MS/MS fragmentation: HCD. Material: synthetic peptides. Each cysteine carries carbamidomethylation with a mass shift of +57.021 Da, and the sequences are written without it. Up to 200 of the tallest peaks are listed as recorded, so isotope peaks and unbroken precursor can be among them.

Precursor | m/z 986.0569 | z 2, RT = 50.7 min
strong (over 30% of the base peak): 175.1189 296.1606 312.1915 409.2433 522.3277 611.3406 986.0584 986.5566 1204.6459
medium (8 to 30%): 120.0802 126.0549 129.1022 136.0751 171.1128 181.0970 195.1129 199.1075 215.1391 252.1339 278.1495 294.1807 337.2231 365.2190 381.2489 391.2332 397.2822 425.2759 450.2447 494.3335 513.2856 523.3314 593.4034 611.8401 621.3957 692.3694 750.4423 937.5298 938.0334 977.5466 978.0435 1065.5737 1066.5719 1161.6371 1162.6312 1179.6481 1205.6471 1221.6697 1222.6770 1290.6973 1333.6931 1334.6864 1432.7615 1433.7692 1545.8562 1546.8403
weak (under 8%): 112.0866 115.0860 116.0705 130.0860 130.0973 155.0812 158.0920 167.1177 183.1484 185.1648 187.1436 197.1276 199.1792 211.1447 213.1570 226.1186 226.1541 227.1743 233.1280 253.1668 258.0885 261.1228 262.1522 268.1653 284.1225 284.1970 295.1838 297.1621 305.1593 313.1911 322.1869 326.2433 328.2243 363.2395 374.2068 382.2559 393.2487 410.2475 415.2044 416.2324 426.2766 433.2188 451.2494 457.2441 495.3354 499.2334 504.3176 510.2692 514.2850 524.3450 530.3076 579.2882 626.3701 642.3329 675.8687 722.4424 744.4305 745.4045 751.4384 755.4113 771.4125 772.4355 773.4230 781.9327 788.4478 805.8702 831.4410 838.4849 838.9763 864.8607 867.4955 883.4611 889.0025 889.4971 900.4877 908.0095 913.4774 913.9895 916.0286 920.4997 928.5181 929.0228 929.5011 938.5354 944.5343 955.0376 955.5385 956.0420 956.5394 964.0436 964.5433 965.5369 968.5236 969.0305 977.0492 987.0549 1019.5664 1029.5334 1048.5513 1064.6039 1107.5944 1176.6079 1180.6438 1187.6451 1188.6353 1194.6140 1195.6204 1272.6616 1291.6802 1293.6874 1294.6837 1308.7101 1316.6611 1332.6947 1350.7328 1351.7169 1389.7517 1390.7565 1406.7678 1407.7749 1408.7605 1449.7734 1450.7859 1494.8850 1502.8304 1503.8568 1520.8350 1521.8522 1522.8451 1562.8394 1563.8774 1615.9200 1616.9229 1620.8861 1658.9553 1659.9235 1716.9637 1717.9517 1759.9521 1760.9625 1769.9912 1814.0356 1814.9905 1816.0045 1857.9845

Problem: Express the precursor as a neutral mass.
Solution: Neutral mass: 1970.099 Da; formula: (m/z − 1.00728) × 2.

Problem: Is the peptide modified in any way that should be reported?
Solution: None to report.

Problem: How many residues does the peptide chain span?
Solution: 16 amino acid residues.

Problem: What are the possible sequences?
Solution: PPTLLVEPYLRIEQFR
Match probability: 99%

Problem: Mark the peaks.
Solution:
mz,ion
112.09,immonium R-NH3
120.08,immonium F
136.08,immonium Y
158.09,y1-NH3
167.12,a2
171.11,int. PT-CO
175.12,y1
181.10,int. PT-H2O
187.14,int. TL-CO
195.11,b2
197.13,int. TL-H2O
199.11,int. PT
199.18,int. LL-CO
215.14,int. TL
227.17,int. LL
233.13,int. PY-CO
261.12,int. PY
268.17,a3
278.15,b3-H2O
294.18,int. PTL-H2O
295.18,int. PTL-H2O+i
296.16,b3
297.16,b3+i
305.16,y2-NH3
312.19,int. PTL
322.19,y2
326.24,int. LLV
328.22,int. TLL
374.21,int. PYL
381.25,a4
382.26,a4+i
391.23,b4-H2O
409.24,b4
410.25,b4+i
425.28,int. PTLL
426.28,int. PTLL+i
433.22,y3-NH3
450.24,y3
451.25,y3+i
494.33,a5
495.34,a5+i
504.32,b5-H2O
522.33,b5
523.33,b5+i
524.35,int. PTLLV
530.31,int. PYLR
579.29,y4
593.40,a6
611.34,y9^2
611.84,y9^2+i
621.40,b6
675.87,y10^2
692.37,y5
722.44,a7
750.44,b7
772.44,int. PYLRIE
773.42,y12-NH3^2
781.93,y12^2
831.44,y6-NH3
838.48,y13^2
889.00,y14^2
889.50,y14^2+i
928.52,y15-H2O^2
929.02,y15-H2O^2+i
937.53,y15^2
938.03,y15^2+i
938.54,y15^2+2i
944.53,y7-NH3
977.05,parent-H2O^2
977.55,parent-NH3^2
978.04,parent-NH3^2+i
986.06,parent^2
986.56,parent^2+i
987.05,parent^2+2i
1107.59,y8-NH3
1204.65,y9-NH3
1205.65,y9-NH3+i
1221.67,y9
1222.68,y9+i
1332.69,y10-H2O
1333.69,y10-NH3
1334.69,y10-NH3+i
1432.76,y11-NH3
1433.77,y11-NH3+i
1449.77,y11
1450.79,y11+i
1503.86,b13-H2O
1521.85,b13
1522.85,b13+i
1545.86,y12-NH3
1759.95,y14-NH3
1760.96,y14-NH3+i